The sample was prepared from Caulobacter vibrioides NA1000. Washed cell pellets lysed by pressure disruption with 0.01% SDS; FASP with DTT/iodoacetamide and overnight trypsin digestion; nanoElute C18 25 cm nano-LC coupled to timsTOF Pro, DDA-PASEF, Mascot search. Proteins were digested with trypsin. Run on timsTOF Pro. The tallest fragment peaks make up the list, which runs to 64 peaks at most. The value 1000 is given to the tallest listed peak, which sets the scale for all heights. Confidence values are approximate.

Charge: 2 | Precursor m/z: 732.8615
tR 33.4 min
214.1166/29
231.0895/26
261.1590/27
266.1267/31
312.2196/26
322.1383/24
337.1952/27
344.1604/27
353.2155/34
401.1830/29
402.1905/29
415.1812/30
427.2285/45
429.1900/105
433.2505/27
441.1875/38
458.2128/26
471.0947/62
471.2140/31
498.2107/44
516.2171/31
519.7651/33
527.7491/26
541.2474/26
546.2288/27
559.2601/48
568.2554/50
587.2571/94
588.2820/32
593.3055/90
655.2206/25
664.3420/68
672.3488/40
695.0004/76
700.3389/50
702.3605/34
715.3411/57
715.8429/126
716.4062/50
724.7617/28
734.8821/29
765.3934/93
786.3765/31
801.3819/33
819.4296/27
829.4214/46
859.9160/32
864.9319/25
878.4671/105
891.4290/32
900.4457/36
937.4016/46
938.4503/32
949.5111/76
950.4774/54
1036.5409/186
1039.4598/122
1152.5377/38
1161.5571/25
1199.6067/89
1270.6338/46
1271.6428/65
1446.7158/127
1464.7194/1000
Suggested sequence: GHAYSALTAFEAAR, probability 99%
Modifications: none | Chemical formula: C65H97N19O20 | Bonds covered: 8 of 13 | From protein: tRNA synthetase class I, catalytic domain protein (CCNA_02288, A0A0H3CAA8) | Species: Caulobacter vibrioides | Measured neutral mass: 1463.708 Da | Residues whose order the peaks leave open: G1-H2, F10-R14
Peak assignments:
b3+ 266.1267
internal AYS 322.1383
b4+ 429.1900
b5-H2O+ 498.2107
b5+ 516.2171
a6+ 559.2601
b6+ 587.2571
y5+ 593.3055
y6+ 664.3420
a7+ 672.3488
b7+ 700.3389
y7+ 765.3934
b8+ 801.3819
y8+ 878.4671
y9+ 949.5111
y10+ 1036.5409
y11+ 1199.6067
y12+ 1270.6338
y12+ isotope 1271.6428
precursor+ 1464.7194